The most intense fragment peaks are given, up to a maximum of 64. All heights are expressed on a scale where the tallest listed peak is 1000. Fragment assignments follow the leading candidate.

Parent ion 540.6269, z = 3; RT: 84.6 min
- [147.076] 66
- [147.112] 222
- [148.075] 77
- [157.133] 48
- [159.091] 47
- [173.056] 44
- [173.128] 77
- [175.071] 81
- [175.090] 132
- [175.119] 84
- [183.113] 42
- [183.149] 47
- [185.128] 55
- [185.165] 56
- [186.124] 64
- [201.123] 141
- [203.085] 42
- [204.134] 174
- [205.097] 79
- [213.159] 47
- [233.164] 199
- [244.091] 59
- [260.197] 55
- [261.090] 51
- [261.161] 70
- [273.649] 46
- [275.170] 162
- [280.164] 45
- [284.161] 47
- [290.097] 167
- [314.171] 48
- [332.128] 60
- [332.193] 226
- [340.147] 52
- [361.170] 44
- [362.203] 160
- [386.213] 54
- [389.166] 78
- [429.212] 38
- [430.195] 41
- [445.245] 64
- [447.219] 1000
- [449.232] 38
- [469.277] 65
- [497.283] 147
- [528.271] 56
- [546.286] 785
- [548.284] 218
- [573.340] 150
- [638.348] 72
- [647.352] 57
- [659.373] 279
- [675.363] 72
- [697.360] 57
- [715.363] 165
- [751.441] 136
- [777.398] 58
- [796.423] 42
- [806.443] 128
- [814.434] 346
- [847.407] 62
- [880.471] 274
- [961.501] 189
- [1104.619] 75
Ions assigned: y1 +K at 147.112, y2 +G at 204.134, y3 +A at 275.170, y4 +G at 332.193, y5 +D at 447.219, y6 +V at 546.286, y6 2+ at 273.649, y7 +L at 659.373, y8 +F at 806.443, b2 +SS at 175.071, b3 +D at 290.097, b4 +V at 389.166, b7 +KPT at 715.363, b8 +V at 814.434, b9 +F at 961.501, y2-H2O at 186.124, y5-H2O at 429.212, y5-NH3 at 430.195, y6-H2O at 528.271, b7-H2O at 697.360, b8-H2O at 796.423, a2 at 147.076, a4 at 361.170, internal-DG at 173.056, internal-TV-CO at 173.128, internal-TV-H2O at 183.113, internal-LV-CO at 185.165, internal-TV at 201.123, internal-LV at 213.159, internal-FL-CO at 233.164, internal-DGA at 244.091, internal-FL at 261.161, internal-PTVF at 445.245
Proposed sequence: SSDVKPTVFLVDGAGK, 99%
Mods: none
Calculated monoisotopic mass: 1618.8566 Da
Mass error: +1.4 ppm
Explained intensity: 67%
Species: Bdellovibrio bacteriovorus
Measured neutral mass: 1618.859 Da
Residues whose order the peaks leave open: K5-T7

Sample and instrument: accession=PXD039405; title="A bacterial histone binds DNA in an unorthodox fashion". Recorded for this sample: organism: Bdellovibrio bacteriovorus; material: cells; extract: whole cell extract; method: Q Exactive, HCD, 120 min gradient. The proteins had been digested by trypsin. Fragmentation | HCD.